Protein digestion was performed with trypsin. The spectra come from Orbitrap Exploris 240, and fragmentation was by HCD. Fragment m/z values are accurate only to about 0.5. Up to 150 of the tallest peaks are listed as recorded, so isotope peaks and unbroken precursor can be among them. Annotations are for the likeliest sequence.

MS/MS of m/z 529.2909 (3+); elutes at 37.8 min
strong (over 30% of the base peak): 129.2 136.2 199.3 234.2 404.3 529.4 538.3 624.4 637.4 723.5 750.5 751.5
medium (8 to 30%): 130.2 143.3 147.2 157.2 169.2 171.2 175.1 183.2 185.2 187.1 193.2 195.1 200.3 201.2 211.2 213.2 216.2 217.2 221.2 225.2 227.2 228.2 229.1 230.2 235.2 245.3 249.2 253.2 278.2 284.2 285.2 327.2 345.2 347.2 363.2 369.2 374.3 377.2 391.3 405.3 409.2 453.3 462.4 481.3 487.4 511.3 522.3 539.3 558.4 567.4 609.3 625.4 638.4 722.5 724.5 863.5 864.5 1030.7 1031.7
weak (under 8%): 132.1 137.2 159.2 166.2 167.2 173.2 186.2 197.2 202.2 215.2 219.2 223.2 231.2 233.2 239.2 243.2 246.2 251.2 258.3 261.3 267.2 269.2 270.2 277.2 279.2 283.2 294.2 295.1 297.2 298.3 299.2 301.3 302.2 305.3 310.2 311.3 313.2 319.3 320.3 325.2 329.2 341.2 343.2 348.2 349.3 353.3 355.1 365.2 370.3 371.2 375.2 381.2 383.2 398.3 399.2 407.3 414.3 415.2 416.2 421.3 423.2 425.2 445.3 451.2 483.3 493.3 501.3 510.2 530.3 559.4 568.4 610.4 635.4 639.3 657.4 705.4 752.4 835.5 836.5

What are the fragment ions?
147.2 (y1 +K), 234.2 (y2 +S), 347.2 (y3 +I), 404.3 (y4 +G), 567.4 (y5 +Y), 284.2 (y5(2+)), 624.4 (y6 +G), 723.5 (y7 +V), 229.1 (b2 +DL), 481.3 (b4 +DH), 538.3 (b5 +G), 637.4 (b6 +V), 750.5 (b7 +L), 863.5 (b8 +I), 129.2 (y1-18), 216.2 (y2-18), 211.2 (b2-18), 201.2 (a2), 453.3 (a4 or y13(3+)), 136.2 (Y immonium), 405.3 (y4 isotope), 539.3 (b5 isotope), 568.4 (y5 isotope), 625.4 (y6 isotope), 638.4 (b6 isotope), 724.5 (y7 isotope), 751.5 (b7 isotope), 864.5 (b8 isotope)

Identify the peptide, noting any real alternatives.
DLDHGVLIVGYGISK (firm, 99%)

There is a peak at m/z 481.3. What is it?
The peak at m/z 481.3 is the ion b4, which here means the first 4 residues (DLDH), charge 1+.

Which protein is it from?
Cysteine proteinase CG12163 isoform X1 (408851, A0A7M7GV42), residues 822 to 836.

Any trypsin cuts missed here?
No.

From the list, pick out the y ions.
y1, y2, y3, y4, y5, y6 and y7.